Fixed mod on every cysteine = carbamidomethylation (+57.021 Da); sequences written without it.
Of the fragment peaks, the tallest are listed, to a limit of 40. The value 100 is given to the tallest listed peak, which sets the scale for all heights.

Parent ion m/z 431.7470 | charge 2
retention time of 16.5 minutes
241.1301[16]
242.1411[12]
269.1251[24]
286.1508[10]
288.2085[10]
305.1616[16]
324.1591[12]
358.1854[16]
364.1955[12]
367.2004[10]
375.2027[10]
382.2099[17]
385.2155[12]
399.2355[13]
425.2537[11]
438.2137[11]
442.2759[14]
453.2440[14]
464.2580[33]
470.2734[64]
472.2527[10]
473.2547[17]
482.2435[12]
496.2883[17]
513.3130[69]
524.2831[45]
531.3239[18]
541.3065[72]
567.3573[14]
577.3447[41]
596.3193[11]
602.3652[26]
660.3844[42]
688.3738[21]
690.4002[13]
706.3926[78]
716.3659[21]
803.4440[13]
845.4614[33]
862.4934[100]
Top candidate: REIAAFR, 99%
Modified residues: none
Elemental formula: C38H63N13O10
Mass error: -3.1 ppm
Intensity explained: 67%
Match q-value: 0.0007
From protein: Citrate synthase (gltA, P0ABH7)
Protein positions: 158-164
Taxon: Escherichia coli
Observed mass: 861.479 Da
Specificity: one end was not made by the enzyme
Stretches of unproven order: none
Assignments:
* 464.2580 = y4
* 577.3447 = y5
* 706.3926 = y6
* 286.1508 = b2
* 399.2355 = b3
* 470.2734 = b4
* 541.3065 = b5
* 688.3738 = b6
* 305.1616 = y2-NH3
* 269.1251 = b2-NH3
* 382.2099 = b3-NH3
* 453.2440 = b4-NH3
* 524.2831 = b5-NH3
* 442.2759 = a4
* 513.3130 = a5
* 660.3844 = a6
* 862.4934 = prec

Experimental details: Species in the dataset: Saccharomyces cerevisiae and Escherichia coli str. K-12 substr. W3110. Recorded for this sample: extract: newly synthesised protein eluate (amino acid-blocked streptavidin beads). Digestion of the proteins employed trypsin. The data come from Bruker Daltonics timsTOF series.